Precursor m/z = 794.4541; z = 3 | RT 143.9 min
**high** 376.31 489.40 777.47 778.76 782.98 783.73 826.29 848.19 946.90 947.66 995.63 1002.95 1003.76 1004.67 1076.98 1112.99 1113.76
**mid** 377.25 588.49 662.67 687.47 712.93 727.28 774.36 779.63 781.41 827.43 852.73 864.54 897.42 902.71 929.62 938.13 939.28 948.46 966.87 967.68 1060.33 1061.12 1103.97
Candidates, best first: {"[TMT6plex]-YGNFDILRDELEVVLK[TMT6plex]": "very high"}
Mods: a TMT 6/10/11-plex tag on the N-terminus and a TMT 6/10/11-plex tag on K16 | Share of listed intensity explained: 48% | Bond coverage: 8 of 15 | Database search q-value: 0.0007 | From protein: Neprilysin (MME, P08473) | Residues: 104-119 | Measured neutral mass: 2380.340 Da
Explained peaks: 376.31 [y1] | 489.40 [y2] | 588.49 [y3] | 687.47 [y4] | 929.62 [y6] | 778.76 [y11++] | 966.87 [y14++] | 826.29 [b5] | 662.67 [b9++] | 727.28 [b10++] | 848.19 [b12++] | 897.42 [b13++] | 946.90 [b14++] | 1003.76 [b15++] | 938.13 [b14-H2O++] | 377.25 [y1 iso1] | 827.43 [b5 iso1]

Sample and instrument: The biological source of the sample is Homo sapiens. Protein cleavage by trypsin. Precursors were fragmented using CID; instrument: Orbitrap Fusion. Fragment tolerance: 0.5 m/z.